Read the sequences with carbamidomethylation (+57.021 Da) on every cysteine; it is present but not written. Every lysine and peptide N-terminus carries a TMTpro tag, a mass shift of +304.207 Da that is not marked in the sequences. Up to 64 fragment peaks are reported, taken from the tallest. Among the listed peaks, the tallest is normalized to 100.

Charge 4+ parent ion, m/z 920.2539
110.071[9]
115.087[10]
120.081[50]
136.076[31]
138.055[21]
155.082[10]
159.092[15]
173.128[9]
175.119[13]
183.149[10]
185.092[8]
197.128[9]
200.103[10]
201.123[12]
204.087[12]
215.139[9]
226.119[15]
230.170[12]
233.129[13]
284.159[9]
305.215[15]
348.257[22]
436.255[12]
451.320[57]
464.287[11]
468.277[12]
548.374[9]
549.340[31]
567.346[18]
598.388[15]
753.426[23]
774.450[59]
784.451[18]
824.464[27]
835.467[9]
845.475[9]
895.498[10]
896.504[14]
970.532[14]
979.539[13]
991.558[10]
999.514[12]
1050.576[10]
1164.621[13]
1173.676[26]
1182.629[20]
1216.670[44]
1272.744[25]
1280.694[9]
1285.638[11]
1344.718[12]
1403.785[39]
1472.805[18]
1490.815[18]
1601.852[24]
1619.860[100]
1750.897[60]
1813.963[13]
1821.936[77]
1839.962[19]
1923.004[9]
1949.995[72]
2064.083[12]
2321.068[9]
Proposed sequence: MLPQPYLLDPSITLGQYVQPQGVTVVDFVR
Match confidence: probable
Next best: -
Mods: only the fixed ones | Precursor error: +0.0 ppm | Bonds covered: 9 of 29 | Source protein: Elongation factor Ts, mitochondrial (Tsfm, Q9QYU2) | Protein positions: 282-311 | Taxon: Rattus norvegicus | Precursor neutral mass: 3676.986 Da
Ion assignments:
110.071[9] <none>
115.087[10] <none>
120.081[50] <imm F>
136.076[31] <imm Y>
138.055[21] <none>
155.082[10] <none>
159.092[15] <none>
173.128[9] <none>
175.119[13] <y1>
183.149[10] <none>
185.092[8] <none>
197.128[9] <none>
200.103[10] <none>
201.123[12] <none>
204.087[12] <none>
215.139[9] <none>
226.119[15] <none>
230.170[12] <none>
233.129[13] <none>
284.159[9] <none>
305.215[15] <intact tag>
348.257[22] <none>
436.255[12] <b1>
451.320[57] <none>
464.287[11] <none>
468.277[12] <none>
548.374[9] <none>
549.340[31] <b2>
567.346[18] <none>
598.388[15] <none>
753.426[23] <none>
774.450[59] <b4>
784.451[18] <none>
824.464[27] <none>
835.467[9] <y7>
845.475[9] <none>
895.498[10] <none>
896.504[14] <none>
970.532[14] <none>
979.539[13] <none>
991.558[10] <y9>
999.514[12] <none>
1050.576[10] <none>
1164.621[13] <none>
1173.676[26] <none>
1182.629[20] <none>
1216.670[44] <y11>
1272.744[25] <none>
1280.694[9] <none>
1285.638[11] <none>
1344.718[12] <y12>
1403.785[39] <none>
1472.805[18] <b10>
1490.815[18] <none>
1601.852[24] <none>
1619.860[100] <none>
1750.897[60] <none>
1813.963[13] <none>
1821.936[77] <none>
1839.962[19] <none>
1923.004[9] <none>
1949.995[72] <none>
2064.083[12] <none>
2321.068[9] <none>

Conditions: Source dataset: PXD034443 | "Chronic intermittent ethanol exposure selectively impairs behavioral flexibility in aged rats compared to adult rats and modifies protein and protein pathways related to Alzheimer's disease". The sample under study is from Rattus norvegicus. Experimental condition: material: hippocampus; time: young adult (8 weeks old at start); tmt mix: ethanol gavage and water gavage rats; fraction: 16. The digesting enzyme was trypsin. What were the spectra measured on? Q Exactive HF.